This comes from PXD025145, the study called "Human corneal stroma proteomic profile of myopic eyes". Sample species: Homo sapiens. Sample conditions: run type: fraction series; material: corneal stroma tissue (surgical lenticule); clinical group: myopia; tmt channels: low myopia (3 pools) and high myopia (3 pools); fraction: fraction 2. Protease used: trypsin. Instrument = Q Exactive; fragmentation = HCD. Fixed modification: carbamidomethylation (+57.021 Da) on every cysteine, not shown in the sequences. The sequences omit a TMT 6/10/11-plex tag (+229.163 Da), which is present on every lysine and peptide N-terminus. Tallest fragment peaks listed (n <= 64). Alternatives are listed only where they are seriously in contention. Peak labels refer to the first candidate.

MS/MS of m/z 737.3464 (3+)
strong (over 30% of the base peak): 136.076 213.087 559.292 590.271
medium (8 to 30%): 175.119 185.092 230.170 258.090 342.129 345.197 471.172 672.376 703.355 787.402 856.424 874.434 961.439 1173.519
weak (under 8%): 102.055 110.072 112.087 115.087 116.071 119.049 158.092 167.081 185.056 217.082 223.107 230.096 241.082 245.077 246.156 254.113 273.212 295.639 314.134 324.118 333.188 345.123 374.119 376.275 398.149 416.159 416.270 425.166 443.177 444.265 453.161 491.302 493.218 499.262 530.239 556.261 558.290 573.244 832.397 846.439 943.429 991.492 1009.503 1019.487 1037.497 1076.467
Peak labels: 175.12 = y1 | 246.16 = y2 | 333.19 = y3 | 493.22 = y4 | 590.27 = y5 | 295.64 = y5 2+ | 703.36 = y6 | 832.40 = y7 | 961.44 = y8 | 1076.47 = y9 | 1173.52 = y10 | 345.20 = b1 | 444.27 = b2 | 559.29 = b3 | 672.38 = b4 | 787.40 = b5 | 874.43 = b6 | 1037.50 = b7 | 158.09 = y1-NH3 | 573.24 = y5-NH3 | 943.43 = y8-H2O | 856.42 = b6-H2O | 1019.49 = b7-H2O | 416.27 = a2 | 846.44 = a6 | 1009.50 = a7 | 185.09 = PD-CO internal | 213.09 = PD internal | 217.08 = DE-CO internal | 230.10 = PC-CO internal | 245.08 = DE internal | 258.09 = PC internal | 324.12 = PDE-H2O internal | 342.13 = PDE internal | 345.12 = PCS internal | 374.12 = DEE internal | 416.16 = PCSA internal | 471.17 = PDEE internal | 102.06 = imm E | 112.09 = imm R-NH3 | 136.08 = imm Y | 230.17 = cleaved tag
Rank 1: DVDIDSYPDEELPCSAR
Confidence: strong
Modifications: only the fixed ones
Error: +5.7 ppm
Cleavages seen: 16 of 16
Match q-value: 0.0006
Protein match: Thrombospondin-4 (THBS4, P35443)
Organism: Homo sapiens
Order not fixed by the main ion series: none